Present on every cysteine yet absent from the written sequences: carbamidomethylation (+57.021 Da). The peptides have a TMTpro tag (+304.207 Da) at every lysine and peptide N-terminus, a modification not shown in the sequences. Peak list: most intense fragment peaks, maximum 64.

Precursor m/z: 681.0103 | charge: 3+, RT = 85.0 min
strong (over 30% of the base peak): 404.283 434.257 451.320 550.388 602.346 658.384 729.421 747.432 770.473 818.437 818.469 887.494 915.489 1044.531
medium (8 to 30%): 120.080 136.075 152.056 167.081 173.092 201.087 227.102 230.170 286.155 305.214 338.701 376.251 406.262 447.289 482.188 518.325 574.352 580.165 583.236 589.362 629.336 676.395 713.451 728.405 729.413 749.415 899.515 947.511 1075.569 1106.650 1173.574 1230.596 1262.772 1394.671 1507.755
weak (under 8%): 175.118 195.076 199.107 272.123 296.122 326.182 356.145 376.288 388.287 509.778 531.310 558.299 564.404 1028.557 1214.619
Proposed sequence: EPAFS[+79.9663]PEEGYVK
Estimated confidence: 0.99
Competing matches: -
Elemental formula: C78[13C]14H140N15[15N]4O30P
Mass error: -0.6 ppm
Share of listed intensity explained: 46%
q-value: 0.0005
Observed mass: 2040.009 Da
Interpreted peaks: immonium F 120.08; immonium Y 136.08; internal PE-CO 199.11; internal PE 227.10; intact tag 305.21; internal PEE 356.15; a1 406.26; b1 434.26; y1 451.32; b2 531.31; y2 550.39; a3 574.35; b3 602.35; y3 713.45; b4 749.42; y4 770.47; b5-H3PO4 818.44; y5 899.52; b6-H3PO4 915.49; y6 1028.56; b7-H3PO4 1044.53; b8-H3PO4 1173.57; b9-H3PO4 1230.60

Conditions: The analysed material came from Mus musculus. The sample: material: chondrocytes; extract: phosphopeptide enriched (Fe-NTA); fraction: 02. Proteolysis was carried out with trypsin. Spectrometer: Orbitrap Fusion Lumos.